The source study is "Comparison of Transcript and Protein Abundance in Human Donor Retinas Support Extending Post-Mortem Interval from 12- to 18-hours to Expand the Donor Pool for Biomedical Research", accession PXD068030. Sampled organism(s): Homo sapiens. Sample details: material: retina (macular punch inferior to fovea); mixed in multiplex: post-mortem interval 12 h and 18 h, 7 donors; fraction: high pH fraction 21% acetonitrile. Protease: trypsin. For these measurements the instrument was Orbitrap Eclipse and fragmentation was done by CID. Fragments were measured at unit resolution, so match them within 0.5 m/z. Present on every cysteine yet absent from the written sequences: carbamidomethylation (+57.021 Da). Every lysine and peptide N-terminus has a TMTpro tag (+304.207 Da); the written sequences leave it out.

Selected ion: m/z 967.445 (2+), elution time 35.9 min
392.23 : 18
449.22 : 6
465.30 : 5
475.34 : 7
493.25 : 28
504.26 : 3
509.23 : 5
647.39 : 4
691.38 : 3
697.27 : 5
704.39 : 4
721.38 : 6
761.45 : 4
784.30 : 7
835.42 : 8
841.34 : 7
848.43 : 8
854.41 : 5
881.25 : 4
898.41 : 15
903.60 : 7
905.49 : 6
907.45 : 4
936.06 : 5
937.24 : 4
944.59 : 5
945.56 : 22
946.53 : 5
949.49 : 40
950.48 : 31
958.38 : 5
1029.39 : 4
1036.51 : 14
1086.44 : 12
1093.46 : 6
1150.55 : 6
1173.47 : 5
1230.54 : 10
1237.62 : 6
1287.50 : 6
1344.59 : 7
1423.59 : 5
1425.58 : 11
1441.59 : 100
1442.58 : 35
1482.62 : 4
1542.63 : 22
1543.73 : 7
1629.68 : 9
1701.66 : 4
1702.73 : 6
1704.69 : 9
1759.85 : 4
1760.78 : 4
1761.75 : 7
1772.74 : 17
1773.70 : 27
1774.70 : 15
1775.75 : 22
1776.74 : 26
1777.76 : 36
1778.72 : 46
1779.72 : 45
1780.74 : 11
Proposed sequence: STPGGGSGMGGSGMGGYGR, 0.99
Modifications: only the fixed ones | Molecular formula: C71[13C]7H125N23[15N]2O28S2 | Explained intensity: 49% | Bonds covered: 16 of 18 | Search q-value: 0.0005 | Species: Homo sapiens | Measured neutral mass: 1932.875 Da | Specificity: one end was not made by the enzyme
Matched peaks: b1 392.23 | a2 465.30 | b2-H2O 475.34 | b2 493.25 | y5 509.23 | b4 647.39 | y7 697.27 | b5 704.39 | y17++ 721.38 | b6 761.45 | y8 784.30 | y9 841.34 | b7 848.43 | y10-NH3 881.25 | y10 898.41 | b8 905.49 | p-H2O++ 958.38 | y11 1029.39 | b9 1036.51 | y12 1086.44 | b10 1093.46 | b11 1150.55 | y13 1173.47 | y14 1230.54 | b12 1237.62 | y15 1287.50 | y16 1344.59 | y17-H2O 1423.59 | b14 1425.58 | y17 1441.59 | y17 M+1 1442.58 | b15 1482.62 | y18 1542.63 | y18 M+1 1543.73 | b17 1702.73 | b18 1759.85 | b18 M+1 1760.78